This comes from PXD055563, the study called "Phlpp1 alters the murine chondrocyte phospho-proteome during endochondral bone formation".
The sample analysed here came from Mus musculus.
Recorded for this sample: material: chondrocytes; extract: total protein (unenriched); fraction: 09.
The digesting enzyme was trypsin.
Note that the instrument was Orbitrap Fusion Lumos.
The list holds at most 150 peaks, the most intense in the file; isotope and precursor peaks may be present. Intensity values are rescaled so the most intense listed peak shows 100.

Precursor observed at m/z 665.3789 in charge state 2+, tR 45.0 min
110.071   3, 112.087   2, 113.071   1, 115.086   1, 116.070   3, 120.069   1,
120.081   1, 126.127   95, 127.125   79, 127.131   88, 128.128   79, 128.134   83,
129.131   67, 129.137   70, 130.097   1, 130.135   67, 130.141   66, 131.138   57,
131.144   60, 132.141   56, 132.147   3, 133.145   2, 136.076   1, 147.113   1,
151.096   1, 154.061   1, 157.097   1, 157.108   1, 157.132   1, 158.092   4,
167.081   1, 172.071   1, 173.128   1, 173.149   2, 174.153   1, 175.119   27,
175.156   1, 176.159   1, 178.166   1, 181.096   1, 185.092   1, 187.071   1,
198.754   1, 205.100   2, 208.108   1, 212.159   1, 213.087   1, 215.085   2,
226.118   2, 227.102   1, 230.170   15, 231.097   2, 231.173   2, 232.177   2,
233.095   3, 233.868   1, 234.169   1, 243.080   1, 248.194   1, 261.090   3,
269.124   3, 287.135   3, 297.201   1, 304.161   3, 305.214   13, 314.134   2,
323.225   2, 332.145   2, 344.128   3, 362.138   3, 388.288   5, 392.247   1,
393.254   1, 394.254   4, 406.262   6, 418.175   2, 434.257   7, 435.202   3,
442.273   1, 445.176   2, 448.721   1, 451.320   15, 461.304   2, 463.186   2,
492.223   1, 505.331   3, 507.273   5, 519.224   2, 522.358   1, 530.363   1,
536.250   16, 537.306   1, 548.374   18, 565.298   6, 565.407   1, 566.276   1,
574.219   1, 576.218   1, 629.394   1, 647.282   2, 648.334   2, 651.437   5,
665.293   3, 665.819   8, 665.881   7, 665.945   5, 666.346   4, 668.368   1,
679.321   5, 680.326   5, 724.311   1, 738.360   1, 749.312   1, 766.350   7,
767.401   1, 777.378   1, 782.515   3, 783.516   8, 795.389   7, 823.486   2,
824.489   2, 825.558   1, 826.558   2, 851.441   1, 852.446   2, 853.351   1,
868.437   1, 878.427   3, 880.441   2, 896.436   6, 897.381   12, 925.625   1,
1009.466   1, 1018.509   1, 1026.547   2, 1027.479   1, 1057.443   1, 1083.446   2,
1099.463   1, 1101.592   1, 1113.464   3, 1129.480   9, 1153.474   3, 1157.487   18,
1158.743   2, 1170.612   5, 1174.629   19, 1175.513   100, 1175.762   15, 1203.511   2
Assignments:
ion	m/z
y1 +K[+304.2071]	451.320
y3 +SI	651.437
y5 +GD	823.486
b1 +[+304.2071]-S	392.247
b2 +D	507.273
b4 +GD	679.321
b5 +S	766.350
a5	738.360
intact tag	305.214
reporter ion	126.127
reporter ion	127.125
reporter ion	127.131
reporter ion	128.128
reporter ion	128.134
reporter ion	129.131
reporter ion	129.137
reporter ion	130.135
reporter ion	130.141
reporter ion	131.138
reporter ion	131.144
reporter ion	132.141
reporter ion	132.147
reporter ion	133.145
Sequence: [+304.2071]-SDGDSIK[+304.2071]
Reliability: 90%
Modified residues: a TMTpro tag on the N-terminus and a TMTpro tag on K7
Calculated monoisotopic mass: 1328.7433 Da
Share of listed intensity explained: 65%
Protein: Cleavage and polyadenylation specificity factor subunit 2 (Cpsf2, O35218)
Organism: Mus musculus
Precursor neutral mass: 1328.743 Da
Order taken from the database: G3-D4
Further peaks fit a co-eluting peptide: [+304.2071]-EMTETMER, 2+, precursor 665.82. Ions: y1 175.119, y2 304.161, y3 435.202, y4 536.250, b2 565.298, y5 665.293, b3 666.346, b4 795.389, b5 896.436, y7 897.381, b6 1027.479